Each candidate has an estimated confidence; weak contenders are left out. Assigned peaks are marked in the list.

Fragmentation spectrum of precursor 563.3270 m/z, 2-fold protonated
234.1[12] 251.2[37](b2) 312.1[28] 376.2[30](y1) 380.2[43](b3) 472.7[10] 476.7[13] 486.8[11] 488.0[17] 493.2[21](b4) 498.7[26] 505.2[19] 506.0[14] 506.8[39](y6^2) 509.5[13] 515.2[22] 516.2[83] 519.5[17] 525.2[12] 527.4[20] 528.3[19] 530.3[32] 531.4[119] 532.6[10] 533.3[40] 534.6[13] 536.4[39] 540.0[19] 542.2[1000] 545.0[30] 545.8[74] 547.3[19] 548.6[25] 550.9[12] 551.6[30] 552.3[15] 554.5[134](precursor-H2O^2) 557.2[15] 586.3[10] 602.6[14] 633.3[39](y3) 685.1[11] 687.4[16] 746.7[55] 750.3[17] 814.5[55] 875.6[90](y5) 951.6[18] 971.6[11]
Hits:
1. LHELQEK(tmt), high
Modifications: a TMT 6/10/11-plex tag on K7
Chemical formula: C47[13C]4H85N12[15N]O15
Monoisotopic mass: 1124.6393 Da
Mass error: +0.2 ppm
Explained intensity: 18%
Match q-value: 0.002
Protein: Apolipoprotein A-I (APOA1, P02647)
Protein positions: 158-164
Observed mass: 1124.639 Da
Residues whose order the peaks leave open: Q5-E6

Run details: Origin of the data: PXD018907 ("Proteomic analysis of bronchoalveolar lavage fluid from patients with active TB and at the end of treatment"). Taxonomy: Homo sapiens. BALF supernatant filtered, concentrated, albumin/IgG depleted, acetone precipitated, FASP trypsin digestion, TMT 10-plex labelling, pooled, C18 StageTip high-pH fractionation (10 fractions); nanoLC C18, Orbitrap Fusion Lumos, positive DDA SPS-MS3. Sample conditions: material: bronchoalveolar lavage fluid supernatant; mixed groups: active TB pretreatment and end of treatment in one TMT set; extract: albumin and IgG depleted, C18 StageTip fractionated peptides; fraction: fraction 2. The protease here was trypsin. Instrument: Orbitrap Fusion Lumos, CID. Fragments were measured at unit resolution, so match them within 0.5 m/z.